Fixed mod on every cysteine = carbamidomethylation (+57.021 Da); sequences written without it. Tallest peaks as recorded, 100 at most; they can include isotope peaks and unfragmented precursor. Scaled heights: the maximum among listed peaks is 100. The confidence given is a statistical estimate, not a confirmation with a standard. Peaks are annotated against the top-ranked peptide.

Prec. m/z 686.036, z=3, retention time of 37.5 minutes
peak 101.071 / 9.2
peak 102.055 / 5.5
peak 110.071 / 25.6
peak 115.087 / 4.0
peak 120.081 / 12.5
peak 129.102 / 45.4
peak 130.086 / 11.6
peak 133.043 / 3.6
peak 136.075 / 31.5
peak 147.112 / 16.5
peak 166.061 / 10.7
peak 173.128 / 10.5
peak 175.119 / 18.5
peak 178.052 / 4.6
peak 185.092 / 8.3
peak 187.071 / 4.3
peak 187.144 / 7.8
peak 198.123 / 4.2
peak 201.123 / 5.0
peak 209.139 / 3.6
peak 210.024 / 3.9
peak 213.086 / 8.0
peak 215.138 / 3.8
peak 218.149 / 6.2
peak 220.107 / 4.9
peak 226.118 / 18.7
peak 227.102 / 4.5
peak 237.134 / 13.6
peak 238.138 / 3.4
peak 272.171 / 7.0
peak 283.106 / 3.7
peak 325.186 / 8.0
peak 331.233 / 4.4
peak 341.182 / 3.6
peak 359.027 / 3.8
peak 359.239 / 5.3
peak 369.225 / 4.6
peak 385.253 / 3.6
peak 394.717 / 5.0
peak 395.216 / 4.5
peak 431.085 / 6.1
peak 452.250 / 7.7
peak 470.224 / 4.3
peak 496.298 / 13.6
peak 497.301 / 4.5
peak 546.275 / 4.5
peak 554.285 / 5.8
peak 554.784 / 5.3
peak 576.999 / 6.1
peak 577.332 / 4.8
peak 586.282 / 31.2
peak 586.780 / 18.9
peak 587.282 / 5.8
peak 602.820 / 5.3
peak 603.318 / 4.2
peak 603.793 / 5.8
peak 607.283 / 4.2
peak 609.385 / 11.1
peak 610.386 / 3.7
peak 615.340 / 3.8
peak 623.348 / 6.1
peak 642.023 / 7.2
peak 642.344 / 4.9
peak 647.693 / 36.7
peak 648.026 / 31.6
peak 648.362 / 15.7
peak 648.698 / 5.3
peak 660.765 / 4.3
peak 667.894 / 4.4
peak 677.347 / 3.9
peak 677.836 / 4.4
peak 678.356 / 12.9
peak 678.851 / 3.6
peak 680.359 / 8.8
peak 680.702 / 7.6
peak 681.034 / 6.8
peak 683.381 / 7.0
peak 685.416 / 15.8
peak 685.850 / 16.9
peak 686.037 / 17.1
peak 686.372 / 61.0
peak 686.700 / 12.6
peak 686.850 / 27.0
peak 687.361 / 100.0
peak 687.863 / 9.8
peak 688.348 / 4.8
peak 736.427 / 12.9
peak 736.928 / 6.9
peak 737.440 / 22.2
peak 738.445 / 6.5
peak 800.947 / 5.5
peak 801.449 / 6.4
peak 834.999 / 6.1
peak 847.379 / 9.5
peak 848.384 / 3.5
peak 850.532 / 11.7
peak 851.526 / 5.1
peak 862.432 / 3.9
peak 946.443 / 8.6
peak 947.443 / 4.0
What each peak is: y16³⁺ 647.693, y16³⁺+i 648.026, immonium H 110.071, y6 737.440, y1 175.119, parent³⁺ 686.037, y16³⁺+2i 648.362, y4 496.298, y12²⁺ 736.427, y7 850.532, y5 609.385, immonium Q 101.071, parent-NH3³⁺ 680.359, b8-H2O 946.443, a2 185.092, b2 213.086, y12²⁺+i 736.928, y6+i 738.445, y13²⁺+i 801.449, y14³⁺ 576.999, b10²⁺ 603.793, immonium E 102.055, y13²⁺ 800.947, y16³⁺+3i 648.698, y3 359.239, y14³⁺+i 577.332, y6²⁺ 369.225, y4+i 497.301, y11²⁺ 667.894, internal PDKE 470.224, internal PDKEH 607.283, b8-H2O+i 947.443, y15³⁺ 615.340, y5+i 610.386, internal PDK 341.182
Candidate: DPDKEHLENKLQIHLAR
Est. probability: 0.99
Modified residues: none
Molecular formula: C89H146N28O28
Calculated monoisotopic mass: 2055.0861 Da
Explained intensity: 33%
Cleavages seen: 12 of 16
Taxon: Homo sapiens
Stretches of unproven order: L7-K10, L15-A16

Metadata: Source organism: Homo sapiens. Recorded for this sample: material: ejaculated spermatozoa. Protease: trypsin. These are HCD spectra.